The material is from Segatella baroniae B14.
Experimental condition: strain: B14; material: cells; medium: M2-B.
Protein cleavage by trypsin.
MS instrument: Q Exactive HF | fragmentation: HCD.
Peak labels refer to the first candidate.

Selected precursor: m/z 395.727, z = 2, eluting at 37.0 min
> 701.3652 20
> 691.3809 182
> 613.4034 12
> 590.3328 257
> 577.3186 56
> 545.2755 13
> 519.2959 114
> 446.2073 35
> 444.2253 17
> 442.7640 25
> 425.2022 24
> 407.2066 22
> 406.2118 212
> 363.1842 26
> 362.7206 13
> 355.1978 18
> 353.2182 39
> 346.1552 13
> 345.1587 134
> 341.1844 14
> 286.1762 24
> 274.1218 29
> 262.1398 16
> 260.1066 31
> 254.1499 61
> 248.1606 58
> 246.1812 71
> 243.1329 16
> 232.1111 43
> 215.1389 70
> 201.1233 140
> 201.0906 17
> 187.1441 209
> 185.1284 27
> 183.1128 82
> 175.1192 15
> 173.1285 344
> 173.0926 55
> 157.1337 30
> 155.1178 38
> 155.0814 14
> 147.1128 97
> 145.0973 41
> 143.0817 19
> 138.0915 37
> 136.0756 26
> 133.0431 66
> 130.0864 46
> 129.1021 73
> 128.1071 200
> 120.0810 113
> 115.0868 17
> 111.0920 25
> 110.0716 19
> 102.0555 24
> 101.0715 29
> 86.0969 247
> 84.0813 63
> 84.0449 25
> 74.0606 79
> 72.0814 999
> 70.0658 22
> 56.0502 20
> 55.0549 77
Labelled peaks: 72.0814 Imm-V | 74.0606 Imm-T | 84.0813 Imm-K-NH3 | 86.0969 Imm-L/I | 129.1021 y1-H2O | 130.0864 y1-NH3 | 133.0431 Imm-C(cam) | 145.0973 TA-CO internal | 147.1128 y1 | 155.0814 TA-H2O internal | 157.1337 AI-CO internal | 173.0926 TA internal | 173.1285 a2 | 183.1128 b2-H2O | 185.1284 AI internal | 201.1233 b2 | 232.1111 C(+57.02)V-CO internal | 246.1812 y2 | 254.1499 b3-H2O | 260.1066 C(+57.02)V internal | 274.1218 IC(+57.02) internal | 286.1762 TAI internal | 345.1587 AIC(+57.02) internal | 406.2118 y3 | 444.2253 AIC(+57.02)V internal | 446.2073 TAIC(+57.02) internal | 519.2959 y4 | 545.2755 b5 | 590.3328 y5 | 691.3809 y6
Best hit: VTAIC(+57.02)VK, very strong, 99%
Molecular formula: C34H63N9O10S
Calculated monoisotopic mass: 789.4419 Da
Bond coverage: 6 of 6
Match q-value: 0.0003
From protein: Methylmalonyl-CoA decarboxylase, gamma subunit (mmdC, D8DWA6)
Position in protein: 120-126
Stretches of unproven order: none